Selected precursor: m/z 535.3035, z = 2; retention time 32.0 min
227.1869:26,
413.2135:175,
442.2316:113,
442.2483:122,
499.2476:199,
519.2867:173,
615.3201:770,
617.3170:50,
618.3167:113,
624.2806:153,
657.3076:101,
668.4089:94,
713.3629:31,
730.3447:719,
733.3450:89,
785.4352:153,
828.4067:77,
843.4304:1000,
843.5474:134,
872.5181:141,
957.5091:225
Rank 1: ILIDGRPSQA - probable
Calculated mass: 1068.5928 Da; Precursor mass error: -0.3 ppm; Matched intensity: 59%; From protein: Outer membrane receptor for ferrienterochelin and colicins (SAMN05444388_102341, A0A1M5J1B1); Residues: 181-190; Species: Flavobacterium johnsoniae; Measured neutral mass: 1068.592 Da; Specificity: one end was not made by the enzyme; Residues whose order the peaks leave open: G5-R6, P7-A10
Interpreted peaks: 413.2135 y8-18^2+; 615.3201 y6; 668.4089 b6; 730.3447 y7; 843.4304 y8

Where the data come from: Taxonomy: Flavobacterium johnsoniae. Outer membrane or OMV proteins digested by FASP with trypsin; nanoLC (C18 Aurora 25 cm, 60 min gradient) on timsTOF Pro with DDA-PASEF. Experimental condition: medium: CYE medium. Peptides were produced with trypsin as the protease. For these measurements the instrument was timsTOF Pro.